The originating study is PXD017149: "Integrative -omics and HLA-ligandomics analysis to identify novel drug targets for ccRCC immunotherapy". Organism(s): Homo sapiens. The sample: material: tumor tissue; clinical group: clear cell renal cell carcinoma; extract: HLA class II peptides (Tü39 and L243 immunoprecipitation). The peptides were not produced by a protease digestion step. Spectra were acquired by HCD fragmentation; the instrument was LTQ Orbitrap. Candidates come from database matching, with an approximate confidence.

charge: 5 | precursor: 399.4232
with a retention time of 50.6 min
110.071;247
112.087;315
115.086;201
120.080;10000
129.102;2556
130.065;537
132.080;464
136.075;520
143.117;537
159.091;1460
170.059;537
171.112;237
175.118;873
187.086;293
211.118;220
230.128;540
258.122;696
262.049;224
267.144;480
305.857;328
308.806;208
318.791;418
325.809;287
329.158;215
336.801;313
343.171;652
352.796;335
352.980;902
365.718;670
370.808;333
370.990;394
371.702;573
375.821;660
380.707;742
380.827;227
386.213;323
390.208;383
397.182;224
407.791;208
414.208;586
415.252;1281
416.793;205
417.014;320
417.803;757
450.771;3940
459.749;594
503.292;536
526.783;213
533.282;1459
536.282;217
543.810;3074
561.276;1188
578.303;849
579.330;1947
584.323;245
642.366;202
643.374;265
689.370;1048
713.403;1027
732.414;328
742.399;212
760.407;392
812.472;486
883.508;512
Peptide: FGERAFKAWAVARLSQR (confidence 99%)
Chemical formula: C91H141N29O22
Monoisotopic mass: 1992.0806 Da
Intensity explained: 65%
Neutral mass: 1992.080 Da
Order not shown by the fragments: F1-A5, A12-R13, S15-Q16
Fragment matches: 112.09 (immonium R-NH3), 120.08 (immonium F), 143.12 (int(AV-CO)), 159.09 (immonium W), 171.11 (int(AV)), 175.12 (y1), 187.09 (b2-H2O), 230.13 (int(AW-CO)), 258.12 (int(AW)), 329.16 (int(AWA)), 343.17 (int(GER)), 365.72 (y6++), 390.21 (y3), 414.21 (int(GERA)), 415.25 (y7++), 450.77 (y8++), 503.29 (y4), 533.28 (a5), 543.81 (y9++), 561.28 (b5), 579.33 (y10++), 642.37 (y5-NH3), 643.37 (y11++), 713.40 (y6-NH3), 812.47 (y7-NH3), 883.51 (y8-NH3)